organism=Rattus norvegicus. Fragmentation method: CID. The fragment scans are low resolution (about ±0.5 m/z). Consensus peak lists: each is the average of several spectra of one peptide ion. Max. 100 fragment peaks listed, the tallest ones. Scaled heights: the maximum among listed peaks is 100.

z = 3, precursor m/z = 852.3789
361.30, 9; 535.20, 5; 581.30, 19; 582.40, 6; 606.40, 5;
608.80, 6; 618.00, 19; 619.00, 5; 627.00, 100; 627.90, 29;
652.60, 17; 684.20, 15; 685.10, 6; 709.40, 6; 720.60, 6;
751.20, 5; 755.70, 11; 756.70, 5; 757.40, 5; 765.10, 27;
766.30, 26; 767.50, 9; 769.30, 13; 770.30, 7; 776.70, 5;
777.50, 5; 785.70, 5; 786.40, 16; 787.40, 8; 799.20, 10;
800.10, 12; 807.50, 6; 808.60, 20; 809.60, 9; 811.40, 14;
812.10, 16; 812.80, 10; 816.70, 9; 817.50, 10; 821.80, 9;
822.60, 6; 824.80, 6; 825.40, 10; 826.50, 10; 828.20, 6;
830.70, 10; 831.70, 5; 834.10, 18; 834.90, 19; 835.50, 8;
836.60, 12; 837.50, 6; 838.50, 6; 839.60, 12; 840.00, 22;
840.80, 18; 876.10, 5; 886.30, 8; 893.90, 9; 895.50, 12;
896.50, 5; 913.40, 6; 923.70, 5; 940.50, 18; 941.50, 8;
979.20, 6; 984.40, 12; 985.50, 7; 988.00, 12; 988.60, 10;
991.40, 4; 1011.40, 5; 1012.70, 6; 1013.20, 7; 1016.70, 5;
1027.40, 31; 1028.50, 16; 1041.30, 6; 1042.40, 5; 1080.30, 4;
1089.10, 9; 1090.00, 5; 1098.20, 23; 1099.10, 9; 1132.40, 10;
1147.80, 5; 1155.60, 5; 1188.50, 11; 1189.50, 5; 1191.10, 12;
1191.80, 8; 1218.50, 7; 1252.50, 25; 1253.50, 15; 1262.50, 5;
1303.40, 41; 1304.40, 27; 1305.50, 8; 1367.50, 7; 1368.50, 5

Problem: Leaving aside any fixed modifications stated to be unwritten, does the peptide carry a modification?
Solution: Negative.

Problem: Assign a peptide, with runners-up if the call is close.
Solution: KQYDAYGSAGFDPGASSSGQGYWR
Confidence: 99%

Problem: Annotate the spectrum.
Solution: 627.00 (y12^2+); 1303.40 (b12); 1027.40 (y9); 1304.40 (b12 isotope); 765.10 (b15^2+); 766.30 (y6); 1252.50 (y12); 1098.20 (b22^2+); 808.60 (b16^2+); 581.30 (y4); 940.50 (y8); 1028.50 (y9 isotope); 786.40 (y15^2+); 684.20 (y13^2+); 1253.50 (y12 isotope); 769.30 (b6); 984.40 (b9); 988.00 (b20^2+); 1191.10 (b23^2+); 895.50 (b18^2+); 1188.50 (b11); 821.80 (y16^2+); 893.90 (y18^2+); 1089.10 (b22-H2O^2+); 941.50 (y8 isotope); 1367.50 (y13); 770.30 (b6 isotope); 985.50 (b9 isotope); 709.40 (y5); 582.40 (y4 isotope); 913.40 (b8); 1155.60 (y11); 1189.50 (b11 isotope); 535.20 (b4); 1368.50 (y13 isotope)

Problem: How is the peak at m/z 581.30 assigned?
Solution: It is y4 at m/z 581.30: the last 4 residues (GYWR), charge 1+.

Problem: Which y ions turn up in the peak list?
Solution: y4, y5, y6, y8, y9, y11, y12, y13, y15, y16 and y18.

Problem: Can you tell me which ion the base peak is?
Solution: Identity of m/z 627.00: y12^2+ - the last 12 residues (PGASSSGQGYWR), charge 2+.